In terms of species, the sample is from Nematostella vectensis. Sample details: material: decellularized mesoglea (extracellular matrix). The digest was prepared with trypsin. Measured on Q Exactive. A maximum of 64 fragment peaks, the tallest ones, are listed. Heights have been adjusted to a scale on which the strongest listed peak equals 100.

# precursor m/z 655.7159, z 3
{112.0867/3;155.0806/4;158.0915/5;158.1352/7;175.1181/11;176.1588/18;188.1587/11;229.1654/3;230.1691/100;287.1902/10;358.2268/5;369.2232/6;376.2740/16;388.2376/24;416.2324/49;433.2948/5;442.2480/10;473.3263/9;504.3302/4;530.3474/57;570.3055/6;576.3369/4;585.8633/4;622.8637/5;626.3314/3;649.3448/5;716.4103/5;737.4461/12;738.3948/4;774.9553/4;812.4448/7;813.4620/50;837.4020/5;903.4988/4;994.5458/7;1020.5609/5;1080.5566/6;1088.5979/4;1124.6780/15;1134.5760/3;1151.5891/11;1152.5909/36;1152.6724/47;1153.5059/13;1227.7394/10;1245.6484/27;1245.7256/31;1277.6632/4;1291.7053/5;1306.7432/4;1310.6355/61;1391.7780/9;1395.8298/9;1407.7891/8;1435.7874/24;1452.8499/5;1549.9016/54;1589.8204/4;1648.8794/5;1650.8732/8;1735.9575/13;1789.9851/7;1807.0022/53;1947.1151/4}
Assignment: [+229.1629]-GEPGPAGK[+229.1629]PGEPGK[+229.1629]
Match confidence: confident
Competing matches: n/a
Molecular formula: C79[13C]12H148N19[15N]3O25
Calculated mass: 1964.1300 Da
Precursor mass error: -2.1 ppm
Backbone bonds with an ion: 12 of 13
Stretches of unproven order: P5-A6
Marked peaks: 155.08 [internal PG]; 230.17 [cleaved tag]; 287.19 [b1]; 376.27 [y1]; 388.24 [a2]; 416.23 [b2]; 433.29 [y2]; 530.35 [y3]; 570.31 [b4]; 585.86 [y7++]; 649.34 [b5-H2O]; 716.41 [y5]; 737.45 [internal PGPAGK[+229.1629]]; 738.39 [b6]; 813.46 [y6]; 1124.68 [a8]; 1152.67 [b8]; 1227.74 [y8]; 1306.74 [b10]; 1395.83 [y10]; 1407.79 [a11]; 1435.79 [b11]; 1452.85 [y11]; 1549.90 [y12]